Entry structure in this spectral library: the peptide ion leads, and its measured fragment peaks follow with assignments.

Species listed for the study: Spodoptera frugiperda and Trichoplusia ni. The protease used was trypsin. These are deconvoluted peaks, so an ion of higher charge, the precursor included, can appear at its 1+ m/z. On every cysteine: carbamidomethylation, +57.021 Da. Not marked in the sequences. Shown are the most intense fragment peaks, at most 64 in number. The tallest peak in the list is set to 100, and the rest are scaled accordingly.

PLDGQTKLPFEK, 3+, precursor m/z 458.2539
120.081=6% = imm. F;
129.103=63% = y1-H2O;
130.087=21% = y1-NH3;
147.113=36% = y1;
175.118=6%;
178.238=5%;
183.150=58% = a2;
187.108=26%;
197.128=21%;
200.139=6%;
201.124=7% = LD-CO internal;
211.144=12% = b2;
215.103=28%;
215.139=15%;
217.133=12% = PF-CO internal;
218.151=14%;
225.123=8%;
228.134=5%;
229.118=9% = LD internal;
230.149=9% = TK internal;
240.134=5%;
245.128=12% = PF internal;
258.145=21% = y2-H2O;
261.154=7%;
276.156=19% = y2;
301.114=5% = DGQ internal;
326.171=15% = b3;
331.234=13%;
344.145=17%;
345.148=18%;
374.172=15% = PFE internal;
383.194=6% = b4;
400.222=9%;
402.164=5% = DGQT internal;
418.237=8% = b8-H2O²⁺;
423.225=16% = y3;
427.243=5% = b8²⁺;
444.319=6%;
455.178=9%;
502.267=6% = y4-H2O;
511.249=7% = b5;
520.277=100% = y4;
559.347=9%;
573.299=5% = y10-NH3²⁺;
594.290=8% = b6-H2O;
612.299=8% = b6;
615.348=10% = y5-H2O;
618.309=11%;
625.333=9%;
626.323=5%;
629.333=7%;
633.361=39% = y5;
643.342=16%;
644.328=16%;
674.370=27%;
738.414=5%;
740.396=11% = b7;
756.419=15%;
761.461=13% = y6;
862.505=32% = y7;
1047.587=26% = y9;
1162.610=51% = y10;
1275.693=41% = y11;
1373.751=11%
Assignment confidence: 99%

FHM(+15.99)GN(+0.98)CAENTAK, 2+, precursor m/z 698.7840
125.081=5%;
129.102=7% = y1-H2O;
147.113=9% = y1;
166.061=12%;
168.378=4%;
178.234=13%;
197.812=6%;
215.758=5%;
218.149=8% = y2;
257.140=30% = a2;
268.109=22%;
285.134=100% = b2;
334.923=7%;
347.319=6%;
368.171=8% = b3-CH4SO;
432.172=7% = b3;
433.238=7% = y4;
580.261=7%;
649.788=7%;
793.347=25% = y7;
908.385=7% = y8;
965.397=31% = y9;
1048.438=54% = y10-CH4SO;
1112.439=26% = y10;
1113.460=10%;
1185.506=31%;
1249.499=36% = y11;
1332.564=38%
Assignment confidence: 98%

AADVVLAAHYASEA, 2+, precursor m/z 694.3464
143.082=19% = b2;
187.108=19% = DV-CO internal;
189.087=9% = SE-CO internal;
199.145=5% = VV internal;
201.087=22% = y2-H2O;
209.103=7% = AH internal;
215.103=9% = DV internal;
217.082=19% = SE internal;
258.109=100% = b3;
280.141=11% = AAH internal;
286.140=7% = ADV internal;
301.131=8% = HY internal;
306.131=6% = y3;
312.156=5%;
314.171=9% = DVV internal;
329.182=46% = a4;
357.177=53% = b4;
365.231=6%;
372.167=13% = AHY internal;
385.208=9% = ADVV internal;
393.225=13% = LAAH internal;
411.226=5%;
428.255=9%;
443.205=17% = AAHY internal;
456.247=18% = b5;
464.301=6%;
470.259=7%;
492.297=10%;
514.241=12%;
528.295=9%;
536.298=5%;
556.289=17%;
569.329=8% = b6;
627.328=19%;
655.360=15%;
659.280=8% = y6-H2O;
677.290=23% = y6;
696.353=4%;
712.300=8%;
714.362=7%;
726.397=15%;
730.317=8% = y7-H2O;
733.390=7%;
748.327=15% = y7;
813.418=6%;
819.365=18% = y8;
820.345=6%;
825.388=8%;
843.401=11%;
848.457=13% = b9;
914.438=7% = y9-H2O;
924.458=8%;
932.448=49% = y9;
940.486=7%;
942.464=11%;
1011.529=17% = b10;
1013.516=5% = y10-H2O;
1031.517=43% = y10;
1071.579=9%;
1080.517=5%;
1082.559=21% = b11;
1151.570=6%;
1169.597=9% = b12;
1245.612=10% = y12
Assignment confidence: 99%

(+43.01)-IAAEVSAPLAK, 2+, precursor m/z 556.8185
120.081=15%;
126.092=6%;
129.103=77% = a1;
136.076=10%;
138.128=12%;
153.075=7%;
157.097=46% = b1;
157.133=14% = LA-CO internal;
159.091=8%;
174.419=8%;
182.921=8%;
185.127=10% = LA internal;
194.017=8%;
199.182=11%;
201.088=13% = AE internal;
207.112=18%;
218.152=8% = y2;
227.102=14%;
228.134=100% = b2;
249.161=10%;
260.197=15%;
272.125=9% = AAE internal;
277.155=11%;
282.180=10% = APL internal;
298.215=13%;
299.173=42% = b3;
324.156=13%;
428.287=72% = y4;
443.229=17%;
471.225=53%;
499.324=18% = y5;
586.358=77% = y6;
629.254=11%;
685.426=56% = y7;
722.385=32%;
814.469=38% = y8;
879.488=19%;
885.504=54% = y9;
956.546=42% = y10
Assignment confidence: 85%